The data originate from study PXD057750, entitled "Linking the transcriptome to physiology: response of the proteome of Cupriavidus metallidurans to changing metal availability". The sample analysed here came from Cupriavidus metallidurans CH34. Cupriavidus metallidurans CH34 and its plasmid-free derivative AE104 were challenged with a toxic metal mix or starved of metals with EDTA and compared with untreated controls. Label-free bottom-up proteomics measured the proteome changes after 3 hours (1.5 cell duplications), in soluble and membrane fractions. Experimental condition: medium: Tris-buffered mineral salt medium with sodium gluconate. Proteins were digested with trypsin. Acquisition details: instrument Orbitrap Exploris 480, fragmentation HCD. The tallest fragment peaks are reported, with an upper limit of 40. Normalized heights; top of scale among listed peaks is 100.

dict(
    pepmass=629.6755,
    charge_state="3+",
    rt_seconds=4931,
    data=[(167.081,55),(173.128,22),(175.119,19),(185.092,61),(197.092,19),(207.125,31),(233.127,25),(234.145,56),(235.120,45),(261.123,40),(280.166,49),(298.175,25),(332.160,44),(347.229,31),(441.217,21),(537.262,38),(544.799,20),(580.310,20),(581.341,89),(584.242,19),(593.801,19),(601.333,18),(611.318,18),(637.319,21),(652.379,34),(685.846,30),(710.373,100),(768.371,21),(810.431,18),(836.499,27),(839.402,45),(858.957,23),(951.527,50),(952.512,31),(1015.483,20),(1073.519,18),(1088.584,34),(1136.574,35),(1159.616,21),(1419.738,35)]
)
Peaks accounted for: 234.15: y2 +SK, 347.23: y3 +I, 581.34: y5 +PH, 652.38: y6 +A, 836.50: y8 +AL, 951.53: y9 +D, 1088.58: y10 +H, 544.80: y10^2, 1159.62: y11 +A, 580.31: y11^2, 1419.74: y13 +PY, 710.37: y13^2, 810.43: y15^2 +SL, 858.96: y16^2 +P, 167.08: internal PS-18, 185.09: internal PS, 207.13: internal PH-28, 233.13: internal PY-28, 235.12: internal PH, 261.12: internal PY, 280.17: internal PSL-18, 298.18: internal PSL, 332.16: internal PYA, 584.24: internal PYAHD
Ranking:
#1 (cam)-LPSLPYAHDALAPHISK, probability 75%